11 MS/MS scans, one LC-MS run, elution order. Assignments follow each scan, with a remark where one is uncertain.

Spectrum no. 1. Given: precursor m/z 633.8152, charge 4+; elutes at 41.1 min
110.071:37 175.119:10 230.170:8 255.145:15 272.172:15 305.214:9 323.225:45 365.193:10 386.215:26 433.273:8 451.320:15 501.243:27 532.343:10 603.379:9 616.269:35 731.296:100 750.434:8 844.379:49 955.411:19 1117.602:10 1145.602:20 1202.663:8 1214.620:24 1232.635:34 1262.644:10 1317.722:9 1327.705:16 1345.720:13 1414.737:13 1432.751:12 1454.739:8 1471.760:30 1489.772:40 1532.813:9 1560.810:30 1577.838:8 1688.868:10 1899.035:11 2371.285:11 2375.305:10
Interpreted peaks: {"175.12": "y1", "272.17": "y2", "386.22": "y3", "501.24": "y4", "616.27": "y5", "731.30": "y6", "844.38": "y7", "532.34": "b2", "1145.60": "b7", "1232.64": "b8", "1345.72": "b9", "1432.75": "b10", "1489.77": "b11", "1560.81": "b12", "1688.87": "b13", "255.15": "y2-NH3", "955.41": "y8-NH3", "1214.62": "b8-H2O", "1327.71": "b9-H2O", "1414.74": "b10-H2O", "1471.76": "b11-H2O", "1117.60": "a7", "1317.72": "a9", "1532.81": "a12", "110.07": "H immonium", "305.21": "whole tag"}
Top hit: [+304.2071]-NLHQSNFSLSGAQIDDN[+0.9840]NPR (98%)
Chemical formula: C100[13C]7H167N31[15N]2O38
Monoisotopic mass: 2531.2325 Da
Measured neutral mass: 2531.232 Da

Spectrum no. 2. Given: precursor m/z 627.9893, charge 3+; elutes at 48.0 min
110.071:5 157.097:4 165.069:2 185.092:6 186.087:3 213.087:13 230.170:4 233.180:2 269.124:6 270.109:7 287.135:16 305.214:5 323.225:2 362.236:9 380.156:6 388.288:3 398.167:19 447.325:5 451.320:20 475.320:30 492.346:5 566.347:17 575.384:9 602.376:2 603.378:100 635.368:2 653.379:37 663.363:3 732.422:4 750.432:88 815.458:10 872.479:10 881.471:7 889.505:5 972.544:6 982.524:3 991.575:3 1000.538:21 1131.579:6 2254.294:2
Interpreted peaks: {"451.32": "y1", "566.35": "y2", "653.38": "y3", "991.58": "y7", "635.37": "y3-H2O", "110.07": "H immonium", "305.21": "whole tag"}
Top hit: MQVM[+15.9949]THFPGAISDK[+304.2071] (45%); alternatively M[+15.9949]QVMTHFPGAISDK[+304.2071] (30%)
The peaks do not settle the modification site.
Measured neutral mass: 1880.946 Da

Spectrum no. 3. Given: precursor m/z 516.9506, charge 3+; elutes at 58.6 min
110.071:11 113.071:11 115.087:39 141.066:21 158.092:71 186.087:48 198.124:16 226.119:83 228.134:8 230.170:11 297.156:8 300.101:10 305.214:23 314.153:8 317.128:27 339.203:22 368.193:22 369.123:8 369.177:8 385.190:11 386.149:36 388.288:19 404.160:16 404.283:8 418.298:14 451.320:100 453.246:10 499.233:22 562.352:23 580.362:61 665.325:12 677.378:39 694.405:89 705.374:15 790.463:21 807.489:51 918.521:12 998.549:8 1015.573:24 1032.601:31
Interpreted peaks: {"451.32": "y1", "580.36": "y2", "694.41": "y3", "807.49": "y4", "1032.60": "y6", "186.09": "b2", "317.13": "b3", "404.16": "b4", "562.35": "y2-H2O", "677.38": "y3-NH3", "790.46": "y4-NH3", "918.52": "y5-NH3", "1015.57": "y6-NH3", "300.10": "b3-NH3", "386.15": "b4-H2O", "499.23": "b5-H2O", "158.09": "a2", "198.12": "internal-PQ-CO", "226.12": "internal-PQ", "228.13": "internal-LN", "339.20": "internal-LPQ", "453.25": "internal-PQLN", "305.21": "whole tag"}
Top hit: NAMSLPQLNEK[+304.2071] (99%)
Chemical formula: C60[13C]7H114N16[15N]2O21S
Monoisotopic mass: 1547.8302 Da
Measured neutral mass: 1547.830 Da

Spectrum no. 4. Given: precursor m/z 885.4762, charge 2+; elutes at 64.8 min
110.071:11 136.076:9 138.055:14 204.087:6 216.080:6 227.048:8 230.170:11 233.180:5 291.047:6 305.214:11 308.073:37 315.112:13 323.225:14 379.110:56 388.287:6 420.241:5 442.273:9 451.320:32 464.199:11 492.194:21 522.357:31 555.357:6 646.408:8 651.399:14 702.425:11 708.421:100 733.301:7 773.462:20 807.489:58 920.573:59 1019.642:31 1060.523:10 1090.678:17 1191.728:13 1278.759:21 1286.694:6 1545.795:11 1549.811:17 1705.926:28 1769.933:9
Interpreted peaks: {"451.32": "y1", "522.36": "y2", "651.40": "y3", "708.42": "y4", "807.49": "y5", "920.57": "y6", "1019.64": "y7", "1090.68": "y8", "1191.73": "y9", "1278.76": "y10", "308.07": "b2", "379.11": "b3", "492.19": "b4", "315.11": "b3-CH4SO", "733.30": "b7-H2O", "464.20": "a4", "305.21": "whole tag"}
Top hit: C[+57.0215]M[+15.9949]ALSTAVLVGEAK[+304.2071] (99%)
Chemical formula: C69[13C]7H133N17[15N]2O24S2
Monoisotopic mass: 1768.9388 Da
Measured neutral mass: 1768.938 Da

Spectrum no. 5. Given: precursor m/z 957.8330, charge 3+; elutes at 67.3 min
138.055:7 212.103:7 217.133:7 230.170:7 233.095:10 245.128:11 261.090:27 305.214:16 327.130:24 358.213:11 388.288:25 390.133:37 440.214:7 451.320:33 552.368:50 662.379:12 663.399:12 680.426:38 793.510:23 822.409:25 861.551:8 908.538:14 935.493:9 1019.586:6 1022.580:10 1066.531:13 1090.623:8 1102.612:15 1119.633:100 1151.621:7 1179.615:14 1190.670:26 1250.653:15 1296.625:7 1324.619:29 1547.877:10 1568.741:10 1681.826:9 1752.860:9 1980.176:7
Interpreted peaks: {"451.32": "y1", "552.37": "y2", "680.43": "y3", "793.51": "y4", "908.54": "y5", "1022.58": "y6", "1119.63": "y7", "1190.67": "y8", "1547.88": "y11", "1980.18": "y12", "261.09": "b2", "390.13": "b3", "1324.62": "b9", "1568.74": "b11", "1681.83": "b12", "1752.86": "b13", "663.40": "y3-NH3", "1102.61": "y7-NH3", "233.10": "a2", "1296.63": "a9", "212.10": "internal-PN", "217.13": "internal-PF-CO", "245.13": "internal-PF", "327.13": "internal-PND", "358.21": "internal-PFL", "440.21": "internal-PNDL", "662.38": "internal-GGDK[+304.2071]", "305.21": "whole tag"}
Top hit: MEEIC[+57.0215]GGDK[+304.2071]PFLAPNDLQTK[+304.2071] (99%)
Chemical formula: C113[13C]14H205N27[15N]4O39S2
Monoisotopic mass: 2870.4803 Da
Measured neutral mass: 2870.477 Da

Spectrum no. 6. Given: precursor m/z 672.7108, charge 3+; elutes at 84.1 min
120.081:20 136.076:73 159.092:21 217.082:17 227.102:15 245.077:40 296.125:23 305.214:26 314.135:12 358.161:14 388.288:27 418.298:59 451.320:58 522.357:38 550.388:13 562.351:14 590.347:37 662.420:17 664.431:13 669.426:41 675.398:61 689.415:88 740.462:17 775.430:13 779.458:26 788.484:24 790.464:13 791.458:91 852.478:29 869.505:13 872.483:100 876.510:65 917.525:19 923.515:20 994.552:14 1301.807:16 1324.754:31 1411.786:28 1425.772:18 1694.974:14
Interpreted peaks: {"451.32": "y1", "522.36": "y2", "669.43": "y3", "740.46": "y4", "869.51": "y5", "1301.81": "y6", "245.08": "b2", "358.16": "b3", "852.48": "y5-NH3", "217.08": "a2", "790.46": "internal-DELK[+304.2071]", "120.08": "F immonium", "305.21": "whole tag"}
Top hit: DELDELK[+304.2071]EAFAK[+304.2071] (99%)
Chemical formula: C78[13C]14H148N16[15N]4O29
Monoisotopic mass: 2015.1072 Da
Measured neutral mass: 2015.111 Da

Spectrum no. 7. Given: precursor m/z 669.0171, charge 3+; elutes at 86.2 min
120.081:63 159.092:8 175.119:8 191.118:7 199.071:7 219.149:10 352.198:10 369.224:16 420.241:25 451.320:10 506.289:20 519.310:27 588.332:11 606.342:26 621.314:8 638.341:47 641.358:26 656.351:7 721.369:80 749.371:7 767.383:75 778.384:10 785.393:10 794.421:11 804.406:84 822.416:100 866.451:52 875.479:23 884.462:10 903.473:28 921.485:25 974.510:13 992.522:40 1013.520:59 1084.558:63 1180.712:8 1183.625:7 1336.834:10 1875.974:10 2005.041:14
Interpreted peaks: no ion series assigned
Top hit: unknown
Measured neutral mass: 2004.029 Da

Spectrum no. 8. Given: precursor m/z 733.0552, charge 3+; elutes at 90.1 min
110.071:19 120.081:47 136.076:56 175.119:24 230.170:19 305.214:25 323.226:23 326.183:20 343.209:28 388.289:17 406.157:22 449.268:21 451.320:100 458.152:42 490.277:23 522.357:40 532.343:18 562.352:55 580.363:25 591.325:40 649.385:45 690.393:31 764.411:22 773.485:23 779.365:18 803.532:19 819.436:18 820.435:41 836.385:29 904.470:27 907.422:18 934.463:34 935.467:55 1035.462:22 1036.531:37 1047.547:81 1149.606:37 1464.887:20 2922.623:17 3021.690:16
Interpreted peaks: {"175.12": "y1", "343.21": "y3", "490.28": "y4", "591.33": "y5", "690.39": "y6", "819.44": "y7", "934.46": "y8", "1047.55": "y9", "449.27": "b2", "562.35": "b3", "649.39": "b4", "764.41": "b5", "1036.53": "b8", "1149.61": "b9", "326.18": "y3-NH3", "904.47": "b7-H2O", "120.08": "F immonium", "305.21": "whole tag", "820.44": "y7 isotope", "935.47": "y8 isotope"}
Top hit: [+304.2071]-GSISDGTNILDEVTFPAR isolated at M+1 (99%)
Chemical formula: C89[13C]7H155N23[15N]2O33
Monoisotopic mass: 2195.1395 Da
Measured neutral mass: 2196.144 Da (M+1 peak)

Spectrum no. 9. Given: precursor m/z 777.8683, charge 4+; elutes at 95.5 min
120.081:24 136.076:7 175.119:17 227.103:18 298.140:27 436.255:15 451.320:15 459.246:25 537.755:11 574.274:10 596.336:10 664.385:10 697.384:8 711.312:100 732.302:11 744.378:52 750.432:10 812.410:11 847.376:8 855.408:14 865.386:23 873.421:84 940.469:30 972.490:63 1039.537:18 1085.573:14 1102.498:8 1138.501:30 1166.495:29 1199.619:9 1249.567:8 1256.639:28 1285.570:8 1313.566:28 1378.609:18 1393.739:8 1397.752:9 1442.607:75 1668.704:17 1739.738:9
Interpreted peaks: {"175.12": "y1", "459.25": "y3", "574.27": "y4", "744.38": "y6", "873.42": "y7", "972.49": "y8", "1085.57": "y9", "1199.62": "y10", "1256.64": "y11", "436.26": "b1", "711.31": "b3", "865.39": "b5", "1166.50": "b8", "1313.57": "b9", "1442.61": "b10", "1668.70": "b12", "1739.74": "b13", "855.41": "y7-H2O", "847.38": "b5-H2O", "1102.50": "b8-CH4SO", "1249.57": "b9-CH4SO", "1378.61": "b10-CH4SO", "1138.50": "a8", "1285.57": "a9", "227.10": "internal-EP", "298.14": "internal-PEA", "120.08": "F immonium"}
Top hit: [+304.2071]-MC[+57.0215]DPGM[+15.9949]T[-18.0106]AFEPEALGNLVEGLDFHR (80%)
Measured neutral mass: 3107.444 Da

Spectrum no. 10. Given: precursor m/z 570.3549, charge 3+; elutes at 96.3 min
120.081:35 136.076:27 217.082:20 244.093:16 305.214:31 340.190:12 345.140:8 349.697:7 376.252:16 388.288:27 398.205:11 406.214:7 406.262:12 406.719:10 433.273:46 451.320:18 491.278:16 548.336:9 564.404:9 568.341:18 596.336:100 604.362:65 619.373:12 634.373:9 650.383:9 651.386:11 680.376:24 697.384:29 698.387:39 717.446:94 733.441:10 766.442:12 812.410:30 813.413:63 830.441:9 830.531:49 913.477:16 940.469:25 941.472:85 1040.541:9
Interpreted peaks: {"451.32": "y1", "548.34": "y2", "619.37": "y3", "766.44": "y4", "491.28": "b2", "604.36": "b3", "717.45": "b4", "830.53": "b5", "120.08": "F immonium", "305.21": "whole tag"}
Top hit: [+304.2071]-DALLLIFAN[-17.0265]K[+304.2071] (35%); alternatively [+304.2071]-DAIILIFAN[-17.0265]K[+304.2071] (35%)
The I/L forms fit the peaks equally well.
Measured neutral mass: 1708.043 Da

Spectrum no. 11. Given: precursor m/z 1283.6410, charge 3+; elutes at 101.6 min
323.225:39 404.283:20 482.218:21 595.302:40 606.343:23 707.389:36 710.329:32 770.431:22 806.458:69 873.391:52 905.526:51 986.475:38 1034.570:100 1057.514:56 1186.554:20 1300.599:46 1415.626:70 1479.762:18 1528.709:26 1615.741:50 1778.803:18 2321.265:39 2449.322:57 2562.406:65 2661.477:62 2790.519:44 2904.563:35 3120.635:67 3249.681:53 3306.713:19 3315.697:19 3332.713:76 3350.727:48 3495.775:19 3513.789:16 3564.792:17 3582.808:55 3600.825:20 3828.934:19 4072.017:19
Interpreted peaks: {"770.43": "y6"}
Top hit: FDK[+304.2071]EEEAVAIANAADVGLAGYFYSQDPAQIWR (60%); alternatively [+304.2071]-PITTSTEGEAASPTATTYTASGTSQANRYVGLSPR isolated at M+1 (10%)
More than one sequence is compatible with the scan.
Measured neutral mass: 3847.901 Da

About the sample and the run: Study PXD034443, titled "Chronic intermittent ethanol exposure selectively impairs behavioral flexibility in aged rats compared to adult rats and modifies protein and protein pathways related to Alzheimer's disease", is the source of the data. Material from Rattus norvegicus was analysed. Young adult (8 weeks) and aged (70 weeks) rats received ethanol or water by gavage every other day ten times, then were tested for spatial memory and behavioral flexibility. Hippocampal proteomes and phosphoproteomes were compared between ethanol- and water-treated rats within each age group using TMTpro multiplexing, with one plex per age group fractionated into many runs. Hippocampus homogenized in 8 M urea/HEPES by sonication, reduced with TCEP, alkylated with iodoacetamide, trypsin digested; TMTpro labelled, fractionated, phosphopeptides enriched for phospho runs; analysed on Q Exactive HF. Recorded for this sample: material: hippocampus; time: young adult (8 weeks old at start); tmt mix: ethanol gavage and water gavage rats; fraction: 21. Protease used: trypsin. Note that the instrument was Q Exactive HF.